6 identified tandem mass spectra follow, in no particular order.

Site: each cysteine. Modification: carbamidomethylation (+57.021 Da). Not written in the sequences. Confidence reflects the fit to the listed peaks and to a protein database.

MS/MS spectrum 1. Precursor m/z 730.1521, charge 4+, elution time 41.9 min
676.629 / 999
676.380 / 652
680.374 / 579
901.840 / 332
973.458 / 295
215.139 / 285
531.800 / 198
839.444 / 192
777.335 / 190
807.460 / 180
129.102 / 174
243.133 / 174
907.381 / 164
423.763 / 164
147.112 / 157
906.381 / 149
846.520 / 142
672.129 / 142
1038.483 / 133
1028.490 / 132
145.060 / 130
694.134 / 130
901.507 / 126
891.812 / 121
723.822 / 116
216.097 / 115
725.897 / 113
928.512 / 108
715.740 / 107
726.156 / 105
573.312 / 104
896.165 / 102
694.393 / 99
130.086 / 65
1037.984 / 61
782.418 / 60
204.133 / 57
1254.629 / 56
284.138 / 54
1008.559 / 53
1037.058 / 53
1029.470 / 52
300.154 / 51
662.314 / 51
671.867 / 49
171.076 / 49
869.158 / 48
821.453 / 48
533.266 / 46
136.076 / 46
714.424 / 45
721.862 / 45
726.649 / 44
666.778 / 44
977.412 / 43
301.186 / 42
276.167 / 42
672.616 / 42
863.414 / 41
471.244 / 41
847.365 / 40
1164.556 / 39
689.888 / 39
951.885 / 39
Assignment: SGAPWFKKPLKNTSVVDSEPVRFTVK, probability 90%
Formula: C135H213N35O37; Precursor error: -2.4 ppm; Protein's organism: Homo sapiens; Observed mass: 2916.579 Da
Peak identities: 147.112: y1, 846.520: y7, 423.763: y7^2, 531.800: y9^2, 782.418: y14^2, 839.444: y15^2, 1008.559: y18^2, 869.158: y22^3, 901.507: y23^3, 676.380: y23^4, 145.060: b2, 216.097: b3, 821.453: b15^2, 928.512: b17^2, 129.102: y1-18, 130.086: y1-17, 725.897: prec-17^4, 676.629: y23^4+i, 901.840: y23^3+i

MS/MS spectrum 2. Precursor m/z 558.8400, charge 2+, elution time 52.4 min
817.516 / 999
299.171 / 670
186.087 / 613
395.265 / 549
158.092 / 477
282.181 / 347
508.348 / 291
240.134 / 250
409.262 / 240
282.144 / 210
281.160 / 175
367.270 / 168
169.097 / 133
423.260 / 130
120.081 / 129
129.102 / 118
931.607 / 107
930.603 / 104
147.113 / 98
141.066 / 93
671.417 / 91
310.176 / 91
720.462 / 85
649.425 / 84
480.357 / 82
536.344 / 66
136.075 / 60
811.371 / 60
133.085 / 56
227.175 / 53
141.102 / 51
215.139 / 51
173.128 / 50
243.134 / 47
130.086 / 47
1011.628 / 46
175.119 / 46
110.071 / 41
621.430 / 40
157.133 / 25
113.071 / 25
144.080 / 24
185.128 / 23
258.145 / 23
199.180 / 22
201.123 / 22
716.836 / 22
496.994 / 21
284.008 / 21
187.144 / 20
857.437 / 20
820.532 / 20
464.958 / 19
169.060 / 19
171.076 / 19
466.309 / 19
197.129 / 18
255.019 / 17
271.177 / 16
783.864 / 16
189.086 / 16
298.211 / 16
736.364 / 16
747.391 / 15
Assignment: NALPALLIYK at M+1, probability 90%
Formula: C54H90N12O13; Protein's organism: Homo sapiens; Observed mass: 1115.665 Da (M+1 peak)
Peak identities: 147.113: y1, 310.176: y2, 423.260: y3, 536.344: y4, 649.425: y5, 720.462: y6, 817.516: y7, 409.262: y7^2, 930.603: y8, 186.087: b2, 299.171: b3, 129.102: y1-18, 130.086: y1-17, 169.060: b2-17, 281.160: b3-18, 282.144: b3-17, 158.092: a2, 271.177: a3, 141.102: int. PA-28, 157.133: int. AL-28, 169.097: int. PA, 185.128: int. AL, 199.180: int. LL-28, 227.175: int. LL, 282.181: int. ALP, 298.211: int. ALL, 395.265: int. LPAL, 508.348: int. PALLI, 136.075: Y immonium, 931.607: y8+i

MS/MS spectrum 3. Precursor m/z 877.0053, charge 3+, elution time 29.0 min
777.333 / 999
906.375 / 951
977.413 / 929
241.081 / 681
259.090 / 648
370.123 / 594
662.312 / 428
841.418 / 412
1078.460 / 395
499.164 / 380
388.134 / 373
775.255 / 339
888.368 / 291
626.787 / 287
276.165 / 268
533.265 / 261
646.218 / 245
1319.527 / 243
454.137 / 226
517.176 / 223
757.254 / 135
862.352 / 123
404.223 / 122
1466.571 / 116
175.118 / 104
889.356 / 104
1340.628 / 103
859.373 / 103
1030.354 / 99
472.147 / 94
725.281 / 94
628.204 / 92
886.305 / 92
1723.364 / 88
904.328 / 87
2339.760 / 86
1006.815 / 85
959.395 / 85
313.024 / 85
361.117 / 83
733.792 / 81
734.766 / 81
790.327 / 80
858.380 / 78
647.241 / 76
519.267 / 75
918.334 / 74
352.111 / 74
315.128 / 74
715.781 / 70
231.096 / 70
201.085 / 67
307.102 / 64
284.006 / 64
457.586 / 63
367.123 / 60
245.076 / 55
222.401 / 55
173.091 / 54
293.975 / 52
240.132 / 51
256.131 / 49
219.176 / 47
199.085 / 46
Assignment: EEEEEEEGSIMN(deam)GSTAEDEEQTR, probability 85%; or EEEEEEEGSIMNGSTAEDEEQTR at M+1, probability 5%
The 1 Da shift has two readings: isotope or deamidation.
Formula: C101H157N27O53S; Precursor error: -7.6 ppm; Protein's organism: Homo sapiens; Observed mass: 2627.994 Da
Peak identities (best match): 175.118: y1, 276.165: y2, 404.223: y3, 533.265: y4, 662.312: y5, 777.333: y6, 906.375: y7, 977.413: y8, 1078.460: y9, 259.090: b2, 388.134: b3, 517.176: b4, 646.218: b5, 775.255: b6, 888.368: y7-18, 889.356: y7-17, 959.395: y8-18, 1319.527: y12-18, 241.081: b2-18, 370.123: b3-18, 499.164: b4-18, 628.204: b5-18, 757.254: b6-18, 231.096: a2, 173.091: int. TA, 201.085: int. AE, 245.076: int. ED

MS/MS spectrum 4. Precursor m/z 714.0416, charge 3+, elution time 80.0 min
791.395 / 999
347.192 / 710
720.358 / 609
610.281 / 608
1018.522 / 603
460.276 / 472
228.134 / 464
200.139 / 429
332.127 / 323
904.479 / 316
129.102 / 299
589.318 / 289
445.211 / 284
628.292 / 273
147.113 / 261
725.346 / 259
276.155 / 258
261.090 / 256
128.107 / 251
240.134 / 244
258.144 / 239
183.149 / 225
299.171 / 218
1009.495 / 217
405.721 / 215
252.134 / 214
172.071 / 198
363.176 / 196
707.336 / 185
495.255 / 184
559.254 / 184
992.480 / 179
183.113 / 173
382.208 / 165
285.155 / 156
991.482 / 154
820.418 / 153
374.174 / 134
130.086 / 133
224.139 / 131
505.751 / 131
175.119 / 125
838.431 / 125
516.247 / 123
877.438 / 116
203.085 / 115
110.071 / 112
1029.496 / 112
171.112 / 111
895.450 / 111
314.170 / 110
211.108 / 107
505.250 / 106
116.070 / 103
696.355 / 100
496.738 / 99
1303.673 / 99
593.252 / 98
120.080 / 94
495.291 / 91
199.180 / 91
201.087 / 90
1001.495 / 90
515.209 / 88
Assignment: (ac)-LNKDDPIGNINLAMEIAEK, probability 99%
Formula: C92H154N24O32S; Precursor error: +6.9 ppm; Protein's organism: Homo sapiens; Observed mass: 2139.103 Da
Peak identities: 147.113: y1, 276.155: y2, 347.192: y3, 460.276: y4, 589.318: y5, 720.358: y6, 791.395: y7, 904.479: y8, 1018.522: y9, 628.292: b5, 725.346: b6, 363.176: b6^2, 838.431: b7, 895.450: b8, 1009.495: b9, 505.250: b9^2, 129.102: y1-18, 130.086: y1-17, 258.144: y2-18, 1001.495: y9-17, 252.134: b2-18, 495.255: b4-18, 610.281: b5-18, 707.336: b6-18, 820.418: b7-18, 877.438: b8-18, 991.482: b9-18, 496.738: b9-17^2, 128.107: a1, 171.112: int. IG, 172.071: int. GN, 200.139: int. NI-28, 201.087: int. AE, 203.085: int. AM, 228.134: int. NI, 261.090: int. ME, 285.155: int. IGN, 299.171: int. NLA, 314.170: int. EIA, 332.127: int. AME, 374.174: int. MEI, 382.208: int. PIGN, 445.211: int. LAME, 495.291: int. PIGNI, 505.751: b9^2+i, 992.480: b9-18+i

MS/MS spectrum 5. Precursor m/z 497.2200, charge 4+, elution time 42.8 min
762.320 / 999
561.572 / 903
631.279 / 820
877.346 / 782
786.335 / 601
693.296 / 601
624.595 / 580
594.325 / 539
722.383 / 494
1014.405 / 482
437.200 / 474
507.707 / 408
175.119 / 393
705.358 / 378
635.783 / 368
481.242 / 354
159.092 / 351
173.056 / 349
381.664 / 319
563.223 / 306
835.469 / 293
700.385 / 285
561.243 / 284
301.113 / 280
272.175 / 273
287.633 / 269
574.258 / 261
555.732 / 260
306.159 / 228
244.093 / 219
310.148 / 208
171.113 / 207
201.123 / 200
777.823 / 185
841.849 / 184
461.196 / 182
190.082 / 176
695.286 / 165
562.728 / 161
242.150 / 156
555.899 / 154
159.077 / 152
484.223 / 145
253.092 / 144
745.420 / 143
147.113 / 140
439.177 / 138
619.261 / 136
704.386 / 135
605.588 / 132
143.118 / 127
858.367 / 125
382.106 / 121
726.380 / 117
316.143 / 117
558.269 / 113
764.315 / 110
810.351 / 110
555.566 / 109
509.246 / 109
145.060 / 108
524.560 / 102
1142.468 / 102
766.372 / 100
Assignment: IGDQWDKQHDMGHMMR at M+1, probability 90%
Formula: C82H125N27O25S3; Protein's organism: Homo sapiens; Observed mass: 1984.851 Da (M+1 peak)
Peak identities: 175.119: y1, 306.159: y2, 437.200: y3, 574.258: y4, 287.633: y4^2, 631.279: y5, 316.143: y5^2, 762.320: y6, 381.664: y6^2, 877.346: y7, 439.177: y7^2, 1014.405: y8, 507.707: y8^2, 1142.468: y9, 635.783: y10^2, 693.296: y11^2, 786.335: y12^2, 524.560: y12^3, 605.588: y14^3, 624.595: y15^3, 171.113: b2, 562.728: y9-18^2, 563.223: y9-17^2, 777.823: y12-17^2, 841.849: y13-17^2, 143.118: a2, 145.060: int. GD-28, 173.056: int. GD, 244.093: int. DQ, 253.092: int. HD, 301.113: int. GDQ, 509.246: int. DKQH, 558.269: int. QWDK, 159.092: W immonium

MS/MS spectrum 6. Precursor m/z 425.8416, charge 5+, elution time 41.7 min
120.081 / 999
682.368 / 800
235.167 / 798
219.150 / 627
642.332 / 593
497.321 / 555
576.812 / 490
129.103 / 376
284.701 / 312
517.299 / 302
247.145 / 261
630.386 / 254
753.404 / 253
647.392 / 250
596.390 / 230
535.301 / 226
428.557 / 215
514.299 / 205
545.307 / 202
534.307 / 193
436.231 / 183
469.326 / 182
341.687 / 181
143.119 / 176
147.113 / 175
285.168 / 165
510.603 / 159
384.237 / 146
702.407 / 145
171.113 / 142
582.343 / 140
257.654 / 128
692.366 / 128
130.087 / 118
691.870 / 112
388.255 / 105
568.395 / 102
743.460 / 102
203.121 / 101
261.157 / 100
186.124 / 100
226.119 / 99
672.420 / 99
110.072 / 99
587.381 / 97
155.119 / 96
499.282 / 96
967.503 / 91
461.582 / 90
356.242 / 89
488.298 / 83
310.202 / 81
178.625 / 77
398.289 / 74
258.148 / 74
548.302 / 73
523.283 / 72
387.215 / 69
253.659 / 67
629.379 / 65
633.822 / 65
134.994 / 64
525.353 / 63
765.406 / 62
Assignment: AGRVLVFVMGKEGVHGGGLNK, probability 99%
Formula: C94H157N29O25S; Precursor error: +4.2 ppm; Protein's organism: Homo sapiens; Observed mass: 2124.172 Da
Peak identities: 147.113: y1, 261.157: y2, 545.307: y6, 682.368: y7, 341.687: y7^2, 967.503: y10, 548.302: y11^2, 576.812: y12^2, 642.332: y13^2, 428.557: y13^3, 691.870: y14^2, 461.582: y14^3, 765.406: y15^2, 510.603: y15^3, 285.168: b3, 384.237: b4, 497.321: b5, 596.390: b6, 743.460: b7, 129.103: y1-18, 130.087: y1-17, 633.822: y13-17^2, 356.242: a4, 469.326: a5, 568.395: a6, 143.119: int. GL-28, 171.113: int. GL, 186.124: int. GK, 219.150: int. VF-28, 247.145: int. VF, 258.148: int. KE, 110.072: H immonium, 120.081: F immonium, 692.366: y14^2+i

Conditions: Derived from Homo sapiens. The digesting enzyme was trypsin. The technique used to fragment the peptides was HCD.